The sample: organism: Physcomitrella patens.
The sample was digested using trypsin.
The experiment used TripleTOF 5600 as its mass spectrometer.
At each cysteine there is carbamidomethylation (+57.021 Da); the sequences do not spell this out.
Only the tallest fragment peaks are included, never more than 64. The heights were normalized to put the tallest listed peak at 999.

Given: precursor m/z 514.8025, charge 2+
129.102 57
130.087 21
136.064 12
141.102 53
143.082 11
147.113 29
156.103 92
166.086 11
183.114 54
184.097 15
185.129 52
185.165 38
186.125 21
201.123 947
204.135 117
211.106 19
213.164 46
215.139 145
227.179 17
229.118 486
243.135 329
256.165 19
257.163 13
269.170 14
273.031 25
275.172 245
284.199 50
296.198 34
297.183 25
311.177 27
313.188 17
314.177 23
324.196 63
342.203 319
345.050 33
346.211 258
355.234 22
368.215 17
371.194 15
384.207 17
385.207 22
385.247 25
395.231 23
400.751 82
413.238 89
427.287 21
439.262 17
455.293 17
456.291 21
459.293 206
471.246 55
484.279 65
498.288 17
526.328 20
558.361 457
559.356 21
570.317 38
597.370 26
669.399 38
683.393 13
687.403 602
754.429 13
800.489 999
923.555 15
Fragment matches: {"y1 +K": 147.113, "y2 +G": 204.135, "y3 +A": 275.172, "y4 +A": 346.211, "y5 +I": 459.293, "y6 +V": 558.361, "y7 +E": 687.403, "y8 +L": 800.489, "y8²⁺": 400.751, "b2 +DI": 229.118, "b3 +L": 342.203, "b4 +E": 471.246, "b5 +V": 570.317, "b6 +I": 683.393, "b7 +A": 754.429, "y1-H2O": 129.102, "y1-NH3": 130.087, "y2-H2O": 186.125, "y3-H2O": 257.163, "y7-H2O": 669.399, "b2-H2O": 211.106, "b3-H2O": 324.196, "a2": 201.123, "internal-AA": 143.082, "internal-IA": 185.129, "internal-LE-CO": 215.139, "internal-LE": 243.135, "internal-IAA": 256.165, "internal-VIA": 284.199, "internal-IAAG": 313.188, "internal-VIAA": 355.234, "internal-EVIA": 413.238}
Best hit: DILEVIAAGK [99%]
Modified residues: none; Formula: C46H81N11O15; Calculated mass: 1027.5914 Da; Mass error: -0.9 ppm; Backbone bonds with an ion: 8 of 9; Observed mass: 1027.590 Da; Order not shown by the fragments: D1-I2